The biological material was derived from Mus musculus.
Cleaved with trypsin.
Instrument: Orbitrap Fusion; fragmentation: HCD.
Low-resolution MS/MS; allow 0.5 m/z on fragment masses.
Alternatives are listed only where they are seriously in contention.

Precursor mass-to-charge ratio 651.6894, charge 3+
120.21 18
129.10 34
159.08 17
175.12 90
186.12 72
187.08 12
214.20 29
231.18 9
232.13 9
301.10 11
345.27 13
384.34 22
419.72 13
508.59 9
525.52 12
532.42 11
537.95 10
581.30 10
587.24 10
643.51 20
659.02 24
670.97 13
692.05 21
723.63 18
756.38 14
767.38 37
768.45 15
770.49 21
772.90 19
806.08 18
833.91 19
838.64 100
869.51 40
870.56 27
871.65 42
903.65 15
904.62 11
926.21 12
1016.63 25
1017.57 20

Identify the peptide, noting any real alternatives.
NVSRLEAVFVAPEKHEK
Confidence: 0.99

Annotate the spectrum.
838.64 is y7; 186.12 is a2; 869.51 is b8; 767.38 is y6; 129.10 is y1-H2O; 214.20 is b2; 1016.63 is b9; 384.34 is y6++; 770.49 is b7; 1017.57 is b9 iso1; 120.21 is imm F; 768.45 is y6 iso1; 301.10 is b3

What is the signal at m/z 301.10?
For m/z 301.10, the assignment is b3: the first 3 residues (NVS), charge 1+.

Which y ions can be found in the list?
y6 and y7.

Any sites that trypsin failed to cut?
2 missed, following R4 and K14.